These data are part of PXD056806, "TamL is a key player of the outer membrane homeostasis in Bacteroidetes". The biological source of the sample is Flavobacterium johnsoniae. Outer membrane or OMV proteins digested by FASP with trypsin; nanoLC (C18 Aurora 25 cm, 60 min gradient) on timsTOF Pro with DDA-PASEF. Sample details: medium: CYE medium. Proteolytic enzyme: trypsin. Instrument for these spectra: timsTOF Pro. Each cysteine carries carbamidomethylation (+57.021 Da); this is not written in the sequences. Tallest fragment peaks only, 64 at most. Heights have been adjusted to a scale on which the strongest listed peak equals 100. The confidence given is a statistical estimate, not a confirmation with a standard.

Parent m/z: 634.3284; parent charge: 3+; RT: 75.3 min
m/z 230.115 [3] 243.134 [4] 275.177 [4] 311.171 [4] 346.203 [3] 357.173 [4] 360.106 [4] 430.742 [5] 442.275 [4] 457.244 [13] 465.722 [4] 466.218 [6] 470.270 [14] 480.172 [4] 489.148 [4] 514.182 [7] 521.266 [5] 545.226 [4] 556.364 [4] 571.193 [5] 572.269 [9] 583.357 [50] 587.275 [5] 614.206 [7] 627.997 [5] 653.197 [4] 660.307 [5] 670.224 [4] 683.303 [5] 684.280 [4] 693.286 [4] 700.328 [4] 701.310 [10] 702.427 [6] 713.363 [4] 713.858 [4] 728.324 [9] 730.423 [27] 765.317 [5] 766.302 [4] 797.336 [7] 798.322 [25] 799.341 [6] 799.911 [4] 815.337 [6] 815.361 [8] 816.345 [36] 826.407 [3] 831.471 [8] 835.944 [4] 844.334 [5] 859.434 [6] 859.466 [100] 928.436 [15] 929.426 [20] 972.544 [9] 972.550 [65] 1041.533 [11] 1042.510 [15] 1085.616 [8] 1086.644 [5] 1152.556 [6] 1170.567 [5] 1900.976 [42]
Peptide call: RALELFELIDEN(-nh3)EAAGK (confidence 0.75) or anything else (confidence 0.25)
Precursor neutral mass: 1899.963 Da
Ion assignments: 275.177 is y3 | 346.203 is y4 | 572.269 is y6 | 701.310 is y7 | 816.345 is y8 | 929.426 is y9 | 1042.510 is y10 | 470.270 is b4 | 583.357 is b5 | 730.423 is b6 | 859.466 is b7 | 972.550 is b8 | 1085.616 is b9 | 713.858 is b12++ | 457.244 is y5-H2O | 683.303 is y7-H2O | 684.280 is y7-NH3 | 798.322 is y8-H2O | 442.275 is a4 | 702.427 is a6 | 831.471 is a7 | 243.134 is int. LE